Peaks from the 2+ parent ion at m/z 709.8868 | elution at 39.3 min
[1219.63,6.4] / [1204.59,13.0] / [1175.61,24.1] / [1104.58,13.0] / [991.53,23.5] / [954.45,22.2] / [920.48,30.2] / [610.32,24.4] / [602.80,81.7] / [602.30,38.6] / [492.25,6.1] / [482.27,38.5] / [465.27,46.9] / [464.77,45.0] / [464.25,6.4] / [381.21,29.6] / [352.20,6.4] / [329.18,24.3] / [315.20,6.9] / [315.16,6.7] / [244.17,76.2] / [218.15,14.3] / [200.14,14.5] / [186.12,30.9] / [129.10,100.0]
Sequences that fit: {"AKDLAGQKYEAPK": 0.99}
Elemental formula: C63H103N17O20
Share of listed intensity explained: 45%
Bonds covered: 6 of 12
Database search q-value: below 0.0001
Source protein: Glucans biosynthesis protein G (opgG, Q88D03)
Species: Pseudomonas putida
Annotation: 244.17 y2, 315.20 y3, 920.48 y8, 991.53 y9, 1219.63 y11, 610.32 y11(2+), 200.14 b2, 315.16 b3, 1104.58 b10, 1175.61 b11, 129.10 y1-H2O, 492.25 internal-KYEA

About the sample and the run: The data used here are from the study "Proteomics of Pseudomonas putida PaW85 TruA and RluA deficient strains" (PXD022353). organism=Pseudomonas putida KT2440. Recorded for this sample: strain: PaW85 (KT2440 isogenic); material: whole cells; genotype: wild type; medium: M9 glucose + casamino acids; time: mid-log phase. Proteins were subjected to digestion with trypsin. Instrument used: LTQ Orbitrap XL.